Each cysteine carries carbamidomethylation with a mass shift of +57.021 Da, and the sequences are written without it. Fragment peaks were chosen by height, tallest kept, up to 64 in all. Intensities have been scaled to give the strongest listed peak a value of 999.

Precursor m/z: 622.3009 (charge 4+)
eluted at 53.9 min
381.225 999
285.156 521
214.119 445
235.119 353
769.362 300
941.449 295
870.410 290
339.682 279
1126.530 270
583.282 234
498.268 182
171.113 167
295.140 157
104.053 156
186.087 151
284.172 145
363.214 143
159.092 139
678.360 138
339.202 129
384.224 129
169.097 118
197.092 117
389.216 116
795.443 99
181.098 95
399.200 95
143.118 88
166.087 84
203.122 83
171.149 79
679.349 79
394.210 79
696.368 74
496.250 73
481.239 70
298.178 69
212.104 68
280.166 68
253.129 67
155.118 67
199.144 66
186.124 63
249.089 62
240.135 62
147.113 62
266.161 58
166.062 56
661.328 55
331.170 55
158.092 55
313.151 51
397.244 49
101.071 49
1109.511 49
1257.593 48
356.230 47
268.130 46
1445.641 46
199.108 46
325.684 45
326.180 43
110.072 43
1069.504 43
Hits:
1) VNAVNPTVVM(+15.99)TSMGQATWSDPHK (good, 85%)
2) VNAVNPTVVMTSM(+15.99)GQATWSDPHK (speculative, 15%)
Mods: oxidation on M10 | Calculated mass: 2485.1730 Da | Matched intensity: 83% | Source protein: L-xylulose reductase (DCXR, Q7Z4W1) | Residues whose order the peaks leave open: V1-N2, P6-T7, V9-M10, T11-M13
Annotated peaks (first sequence): 147.11 y1 | 284.17 y2 | 381.23 y3 | 496.25 y4 | 166.09 y4^3 | 583.28 y5 | 769.36 y6 | 870.41 y7 | 941.45 y8 | 1069.50 y9 | 1126.53 y10 | 1445.64 y13 | 214.12 b2 | 285.16 b3 | 384.22 b4 | 498.27 b5 | 696.37 b7 | 795.44 b8 | 266.16 y2-H2O | 363.21 y3-H2O | 197.09 b2-NH3 | 268.13 b3-NH3 | 481.24 b5-NH3 | 678.36 b7-H2O | 186.12 a2 | 356.23 a4 | 143.12 int AV-CO | 158.09 int NA-CO | 171.11 int AV | 171.15 int VV-CO | 181.10 int PT-H2O | 186.09 int NA | 199.11 int PT | 199.14 int VV | 212.10 int NP | 235.12 int PH | 249.09 int M(+15.99)T | 280.17 int PTV-H2O | 295.14 int NPT-H2O | 298.18 int PTV | 313.15 int NPT | 397.24 int PTVV | 399.20 int NAVN | 101.07 imm Q | 104.05 imm M | 110.07 imm H | 159.09 imm W

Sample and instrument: Derived from Homo sapiens. The sample: material: liver tissue; method: LC-MS/MS, Q Exactive HF. The digest was prepared with trypsin. Fragmentation technique: HCD.